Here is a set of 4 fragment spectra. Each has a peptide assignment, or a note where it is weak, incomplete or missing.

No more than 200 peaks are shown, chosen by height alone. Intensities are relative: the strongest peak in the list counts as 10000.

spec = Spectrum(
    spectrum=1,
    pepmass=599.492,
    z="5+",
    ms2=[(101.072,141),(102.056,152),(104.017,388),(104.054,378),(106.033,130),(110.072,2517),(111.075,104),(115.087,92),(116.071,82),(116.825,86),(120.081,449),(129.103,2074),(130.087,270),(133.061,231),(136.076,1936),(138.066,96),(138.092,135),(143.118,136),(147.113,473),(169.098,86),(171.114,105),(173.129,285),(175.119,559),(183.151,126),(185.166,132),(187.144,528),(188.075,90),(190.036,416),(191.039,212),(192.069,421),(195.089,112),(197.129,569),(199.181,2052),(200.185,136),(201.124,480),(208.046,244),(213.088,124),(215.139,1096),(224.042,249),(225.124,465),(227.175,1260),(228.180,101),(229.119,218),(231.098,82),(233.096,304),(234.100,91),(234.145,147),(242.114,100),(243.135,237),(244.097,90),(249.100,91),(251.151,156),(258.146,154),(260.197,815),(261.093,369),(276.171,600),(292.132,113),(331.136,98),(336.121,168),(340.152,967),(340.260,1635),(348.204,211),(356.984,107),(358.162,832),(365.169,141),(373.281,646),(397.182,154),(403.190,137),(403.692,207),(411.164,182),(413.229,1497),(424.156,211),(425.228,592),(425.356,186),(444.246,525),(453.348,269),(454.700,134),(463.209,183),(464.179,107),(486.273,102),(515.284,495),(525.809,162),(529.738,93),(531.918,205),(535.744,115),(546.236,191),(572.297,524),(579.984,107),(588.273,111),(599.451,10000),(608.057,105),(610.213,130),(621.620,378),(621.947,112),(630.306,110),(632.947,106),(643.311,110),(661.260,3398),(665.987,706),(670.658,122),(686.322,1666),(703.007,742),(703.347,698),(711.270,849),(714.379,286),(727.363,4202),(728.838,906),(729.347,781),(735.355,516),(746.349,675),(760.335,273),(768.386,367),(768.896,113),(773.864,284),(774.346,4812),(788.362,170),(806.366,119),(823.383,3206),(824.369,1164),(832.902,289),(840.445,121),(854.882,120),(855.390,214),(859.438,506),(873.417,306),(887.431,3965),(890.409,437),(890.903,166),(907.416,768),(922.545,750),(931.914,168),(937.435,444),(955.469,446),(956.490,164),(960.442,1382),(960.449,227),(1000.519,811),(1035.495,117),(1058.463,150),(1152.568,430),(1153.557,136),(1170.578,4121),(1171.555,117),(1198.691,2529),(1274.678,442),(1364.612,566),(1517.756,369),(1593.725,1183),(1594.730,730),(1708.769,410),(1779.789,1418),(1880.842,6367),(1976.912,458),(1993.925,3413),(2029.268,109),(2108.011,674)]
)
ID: MR(+14.02)EDDLLIITADHGNDPIHHGTDHTR
Estimated confidence: less likely
Alternatives: MRE(+14.02)DDLLIITADHGNDPIHHGTDHTR, less likely; MRED(+14.02)DLLIITADHGNDPIHHGTDHTR, less likely
The fragments leave the site open.
Fragment annotation for the first candidate: 175.12 y1+, 276.17 y2+, 413.23 y3+, 686.32 y6+, 823.38 y7+, 960.44 y8+, 1170.58 y10+, 643.31 y11++, 728.84 y13++, 1593.73 y14+, 531.92 y14+++, 1708.77 y15+, 854.88 y15++, 1779.79 y16+, 890.41 y16++, 1880.84 y17+, 1993.93 y18+, 703.01 y19+++, 546.24 b4+, 661.26 b5+, 331.14 b5++, 774.35 b6+, 887.43 b7+, 1000.52 b8+, 806.37 y7-NH3+, 403.19 y7-H2O++, 1152.57 y10-H2O+, 788.36 y14-H2O++, 931.91 y17-H2O++, 1976.91 y18-NH3+, 746.35 a6+, 859.44 a7+, 187.14 int. IT-CO, 195.09 int. HG, 197.13 int. IT-H2O, 199.18 int. LL-CO, 201.12 int. DL-CO, 213.09 int. DP, 215.14 int. IT, 227.18 int. LL, 229.12 int. DL, 251.15 int. IH, 340.26 int. LLI, 348.20 int. PIH, 411.16 int. HGTD, 424.16 int. DHGN, 453.35 int. LLII, 102.06 imm. E, 104.05 imm. M, 110.07 imm. H, 111.08 imm. H 13C, 200.19 int. LL-CO 13C, 228.18 int. LL 13C, 703.35 y19+++ 13C, 855.39 y15++ 13C, 890.90 y16++ 13C, 1594.73 y14+ 13C

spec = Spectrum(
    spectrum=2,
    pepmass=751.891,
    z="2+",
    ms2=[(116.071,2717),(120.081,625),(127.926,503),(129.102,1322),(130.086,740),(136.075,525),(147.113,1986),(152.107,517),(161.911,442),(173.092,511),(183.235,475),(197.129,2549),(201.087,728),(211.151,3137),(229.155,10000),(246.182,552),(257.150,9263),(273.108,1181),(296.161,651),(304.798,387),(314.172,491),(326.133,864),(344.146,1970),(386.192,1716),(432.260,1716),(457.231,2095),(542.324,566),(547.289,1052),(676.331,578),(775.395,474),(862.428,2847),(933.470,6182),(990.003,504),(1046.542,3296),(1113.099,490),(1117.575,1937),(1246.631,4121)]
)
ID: LE(+14.02)EALASVEDWVK
Estimated confidence: highly likely
Fragment annotation: 147.11 y1+, 246.18 y2+, 432.26 y3+, 547.29 y4+, 676.33 y5+, 775.40 y6+, 862.43 y7+, 933.47 y8+, 1046.54 y9+, 1117.58 y10+, 1246.63 y11+, 257.15 b2+, 386.19 b3+, 457.23 b4+, 129.10 y1-H2O+, 130.09 y1-NH3+, 229.16 a2+, 173.09 int. EA-CO, 201.09 int. EA, 273.11 int. E(+14.02)E, 296.16 int. EAL-H2O, 314.17 int. EAL, 326.13 int. E(+14.02)EA-H2O, 344.15 int. E(+14.02)EA

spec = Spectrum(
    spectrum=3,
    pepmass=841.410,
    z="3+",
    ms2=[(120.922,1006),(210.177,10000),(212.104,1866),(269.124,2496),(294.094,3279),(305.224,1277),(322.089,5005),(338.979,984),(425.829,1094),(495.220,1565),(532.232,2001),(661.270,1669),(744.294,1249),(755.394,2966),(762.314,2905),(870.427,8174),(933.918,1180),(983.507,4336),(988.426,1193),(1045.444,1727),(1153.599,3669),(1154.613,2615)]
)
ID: M[+15.9949]C[+71.0371]PIETPEGPNIGLIN[+0.9840]SLSSYAK
Estimated confidence: highly likely
Fragment annotation: 755.39 y7+, 870.43 y8+, 983.51 y9+, 1153.60 y11+, 322.09 b2+, 532.23 b4+, 661.27 b5+, 762.31 b6+, 988.43 b8+, 1045.44 b9+, 744.29 b6-H2O+, 294.09 a2+, 212.10 int. PN, 269.12 int. GPN, 495.22 int. PEGPN

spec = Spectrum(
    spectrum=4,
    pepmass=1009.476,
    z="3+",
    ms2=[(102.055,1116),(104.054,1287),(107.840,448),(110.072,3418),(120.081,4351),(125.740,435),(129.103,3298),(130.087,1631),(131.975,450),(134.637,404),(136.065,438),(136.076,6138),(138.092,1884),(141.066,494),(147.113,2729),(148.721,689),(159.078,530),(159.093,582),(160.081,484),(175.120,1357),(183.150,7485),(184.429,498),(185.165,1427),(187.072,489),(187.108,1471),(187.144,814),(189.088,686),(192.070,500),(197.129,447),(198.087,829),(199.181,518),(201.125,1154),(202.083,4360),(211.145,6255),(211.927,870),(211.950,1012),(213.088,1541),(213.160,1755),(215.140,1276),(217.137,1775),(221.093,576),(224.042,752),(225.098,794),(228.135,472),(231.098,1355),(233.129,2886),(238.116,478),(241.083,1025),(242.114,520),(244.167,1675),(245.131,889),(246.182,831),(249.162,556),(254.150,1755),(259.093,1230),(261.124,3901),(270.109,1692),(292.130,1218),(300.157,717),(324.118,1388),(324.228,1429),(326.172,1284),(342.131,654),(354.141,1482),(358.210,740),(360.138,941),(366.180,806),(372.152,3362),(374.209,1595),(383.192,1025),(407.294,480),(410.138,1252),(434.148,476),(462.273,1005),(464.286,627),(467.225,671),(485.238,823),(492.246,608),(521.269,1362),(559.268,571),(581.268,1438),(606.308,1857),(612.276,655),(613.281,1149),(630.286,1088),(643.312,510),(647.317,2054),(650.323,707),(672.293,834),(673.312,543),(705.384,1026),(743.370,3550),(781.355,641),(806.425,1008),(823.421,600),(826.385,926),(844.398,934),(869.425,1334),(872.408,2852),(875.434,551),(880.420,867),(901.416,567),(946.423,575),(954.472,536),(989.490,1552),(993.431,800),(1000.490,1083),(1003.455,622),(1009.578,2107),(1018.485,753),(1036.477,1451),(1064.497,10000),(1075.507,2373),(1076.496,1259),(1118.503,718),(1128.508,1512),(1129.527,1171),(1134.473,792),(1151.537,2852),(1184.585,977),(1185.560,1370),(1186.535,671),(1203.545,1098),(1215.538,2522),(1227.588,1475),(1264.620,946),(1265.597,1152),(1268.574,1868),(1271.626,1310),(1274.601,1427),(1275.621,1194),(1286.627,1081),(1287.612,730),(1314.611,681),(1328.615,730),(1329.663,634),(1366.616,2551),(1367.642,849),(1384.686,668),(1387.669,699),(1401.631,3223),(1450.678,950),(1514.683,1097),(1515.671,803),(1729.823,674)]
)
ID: MLATAIHMMQ(+0.98)GTPYIYQGEELGMTNPK
Estimated confidence: more likely than not
Alternatives: MLATAIHMMQGTPYIYQGEELGMTNPK via the M+1 peak, less likely
Deamidation and a 13C precursor both add about 1 Da.
Fragment annotation for the first candidate: 147.11 y1+, 244.17 y2+, 358.21 y3+, 647.32 y6+, 1018.49 y9+, 1075.51 y10+, 1203.55 y11+, 1366.62 y12+, 245.13 b2+, 869.43 b8+, 1000.49 b9+, 1129.53 b10+, 1186.54 b11+, 1287.61 b12+, 129.10 y1-H2O+, 130.09 y1-NH3+, 630.29 y6-NH3+, 743.37 y7-NH3+, 872.41 y8-NH3+, 1185.56 y11-H2O+, 1367.64 b13-NH3+, 217.14 a2+, 1003.46 p-H2O+++, 300.16 int. ELG, 374.21 int. PYI, 102.06 imm. E, 104.05 imm. M, 110.07 imm. H, 136.08 imm. Y

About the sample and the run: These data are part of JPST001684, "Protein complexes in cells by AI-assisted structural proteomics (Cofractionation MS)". Sample origin: Bacillus subtilis subsp. subtilis str. 168. The peptides result from digestion with trypsin. Instrument | Q Exactive.